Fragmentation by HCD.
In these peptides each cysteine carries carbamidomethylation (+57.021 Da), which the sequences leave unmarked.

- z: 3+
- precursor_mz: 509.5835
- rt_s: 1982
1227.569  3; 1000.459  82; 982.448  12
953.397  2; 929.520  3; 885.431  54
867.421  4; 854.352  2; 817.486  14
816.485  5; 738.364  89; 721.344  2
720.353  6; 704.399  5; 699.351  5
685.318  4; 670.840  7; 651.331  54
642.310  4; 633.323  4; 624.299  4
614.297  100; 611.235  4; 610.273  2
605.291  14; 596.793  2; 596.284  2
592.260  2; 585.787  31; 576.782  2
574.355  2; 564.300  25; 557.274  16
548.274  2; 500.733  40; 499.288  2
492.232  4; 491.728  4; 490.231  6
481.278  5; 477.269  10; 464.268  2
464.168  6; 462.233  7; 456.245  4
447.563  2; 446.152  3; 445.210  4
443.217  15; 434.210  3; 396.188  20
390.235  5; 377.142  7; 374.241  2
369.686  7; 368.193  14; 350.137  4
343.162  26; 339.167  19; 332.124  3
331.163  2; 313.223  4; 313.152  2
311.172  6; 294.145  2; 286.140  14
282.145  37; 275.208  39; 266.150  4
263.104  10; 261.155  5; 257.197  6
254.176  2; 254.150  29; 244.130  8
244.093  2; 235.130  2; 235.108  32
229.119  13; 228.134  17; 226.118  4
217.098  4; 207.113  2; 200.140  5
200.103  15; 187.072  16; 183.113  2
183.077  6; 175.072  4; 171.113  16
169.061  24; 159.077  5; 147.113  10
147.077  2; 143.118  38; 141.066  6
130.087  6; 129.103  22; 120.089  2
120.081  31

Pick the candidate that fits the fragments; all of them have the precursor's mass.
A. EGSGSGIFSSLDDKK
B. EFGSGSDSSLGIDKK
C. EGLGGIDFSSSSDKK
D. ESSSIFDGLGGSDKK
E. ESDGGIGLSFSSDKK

Chosen: C (EGLGGIDFSSSSDKK).

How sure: 99%
Annotated peaks: 614.297 (y12 2+); 738.364 (y7); 1000.459 (y9); 885.431 (y8); 651.331 (y6); 500.733 (y9 2+); 275.208 (y2); 143.118 (GL-CO internal); 282.145 (b3-H2O); 235.108 (FS internal); 585.787 (y11 2+); 120.081 (immonium F); 343.162 (GGID internal); 564.300 (y5); 169.061 (b2-H2O); 129.103 (y1-H2O); 396.188 (b5-H2O); 339.167 (b4-H2O); 228.134 (GLG internal); 171.113 (GL internal); 187.072 (b2); 557.274 (y10 2+); 443.217 (y8 2+); 286.140 (GID internal); 605.291 (y12-H2O 2+); 229.119 (ID internal); 982.448 (y9-H2O); 147.113 (y1); 263.104 (DF internal); 477.269 (y4); 244.130 (DK internal); 670.840 (y13 2+); 369.686 (y7 2+); 720.353 (y7-H2O); 130.087 (y1-NH3); 257.197 (y2-H2O); 699.351 (y14 2+); 390.235 (y3); 159.077 (a2); 217.098 (FS-H2O internal); 492.232 (y9-H2O 2+ isotope); 633.323 (y6-H2O); 491.728 (y9-H2O 2+); 624.299 (b7-H2O); 642.310 (b7); 867.421 (y8-H2O); 350.137 (DFS internal); 175.072 (SS internal); 332.124 (DFS-H2O internal); 434.210 (y8-H2O 2+); 576.782 (y11-H2O 2+); 331.163 (SDK internal); 313.152 (SDK-H2O internal); 207.113 (FS-CO internal); 721.344 (y7-NH3); 147.077 (SS-CO internal); 548.274 (y10-H2O 2+); 447.563 (y13 3+)